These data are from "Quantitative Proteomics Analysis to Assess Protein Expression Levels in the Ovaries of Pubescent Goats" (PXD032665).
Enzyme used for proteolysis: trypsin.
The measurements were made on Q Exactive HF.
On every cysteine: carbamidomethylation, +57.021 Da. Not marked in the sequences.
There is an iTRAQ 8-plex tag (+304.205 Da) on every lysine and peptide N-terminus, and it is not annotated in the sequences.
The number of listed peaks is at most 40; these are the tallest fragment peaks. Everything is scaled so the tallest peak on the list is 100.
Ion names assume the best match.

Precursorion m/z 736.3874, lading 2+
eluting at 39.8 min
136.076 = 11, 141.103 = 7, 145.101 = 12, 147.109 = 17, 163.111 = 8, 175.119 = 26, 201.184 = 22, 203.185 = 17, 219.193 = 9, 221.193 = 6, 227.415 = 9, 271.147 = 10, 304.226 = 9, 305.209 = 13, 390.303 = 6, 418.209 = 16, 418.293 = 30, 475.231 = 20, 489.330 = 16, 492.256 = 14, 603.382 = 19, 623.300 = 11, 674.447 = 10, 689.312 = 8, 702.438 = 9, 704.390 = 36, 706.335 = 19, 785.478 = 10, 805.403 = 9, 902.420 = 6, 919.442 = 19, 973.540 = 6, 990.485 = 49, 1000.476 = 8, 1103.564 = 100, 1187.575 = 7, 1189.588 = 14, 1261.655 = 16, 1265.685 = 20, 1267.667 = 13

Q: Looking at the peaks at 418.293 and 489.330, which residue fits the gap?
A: Gap of 71.037 observed, consistent with residue mass 71.037 for alanine (A).

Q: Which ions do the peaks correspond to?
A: 175.119 y1+; 492.256 y4+; 623.300 y5+; 418.293 b1+; 489.330 b2+; 603.382 b3+; 702.438 b4+; 418.209 y3-NH3+; 475.231 y4-NH3+; 706.335 y6-CH4SO+; 805.403 y7-CH4SO+; 919.442 y8-CH4SO+; 990.485 y9-CH4SO+; 785.478 b5-CH4SO+; 973.540 b7-CH4SO+; 390.303 a1+; 674.447 a4+; 704.390 parent-CH4SO++; 136.076 imm(Y)

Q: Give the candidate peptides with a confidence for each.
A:
- LANVM(+15.99)MGPYR	strong
- LANVMM(+15.99)GPYR	very weak
Too few site-determining ions to place the modification firmly.

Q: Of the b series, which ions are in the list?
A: b1, b2, b3 and b4.

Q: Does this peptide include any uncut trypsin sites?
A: No, none.

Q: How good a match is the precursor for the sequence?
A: The theoretical value, m/z 736.3888, yields a relative error of -1.9 ppm.

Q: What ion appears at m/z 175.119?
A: m/z 175.119 = y1+; the last residue (R), charge 1+.